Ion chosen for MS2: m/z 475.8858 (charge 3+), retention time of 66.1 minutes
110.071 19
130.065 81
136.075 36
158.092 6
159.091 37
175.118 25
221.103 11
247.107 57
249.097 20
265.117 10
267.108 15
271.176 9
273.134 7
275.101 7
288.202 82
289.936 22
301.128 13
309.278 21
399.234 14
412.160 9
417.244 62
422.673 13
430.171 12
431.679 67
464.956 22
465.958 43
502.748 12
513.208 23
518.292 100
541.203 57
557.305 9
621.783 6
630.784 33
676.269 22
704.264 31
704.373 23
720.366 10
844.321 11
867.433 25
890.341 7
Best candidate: EYEHYWTELR (confident)
Formula: C66H88N16O20; Share of listed intensity explained: 58%; Bonds covered: 7 of 9; Species: Homo sapiens; Measured neutral mass: 1424.636 Da; Stretches of unproven order: E1-E3
Assignments: 110.071: imm(H), 136.075: imm(Y), 158.092: y1-NH3+, 159.091: imm(W), 175.118: y1+, 249.097: int. EH-H2O, 265.117: a2+, 267.108: int. EH, 271.176: y2-NH3+, 273.134: int. HY-CO, 275.101: b2-H2O+, 288.202: y2+, 301.128: int. HY, 399.234: y3-H2O+, 412.160: int. YEH-H2O, 417.244: y3+, 430.171: int. YEH, 502.748: y7++, 518.292: y4+, 541.203: b4-H2O+, 704.264: b5-H2O+, 704.373: y5+, 867.433: y6+, 890.341: b6-H2O+

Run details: The biological material was derived from Homo sapiens. The protein sample was treated with trypsin for digestion. Fragmentation = HCD.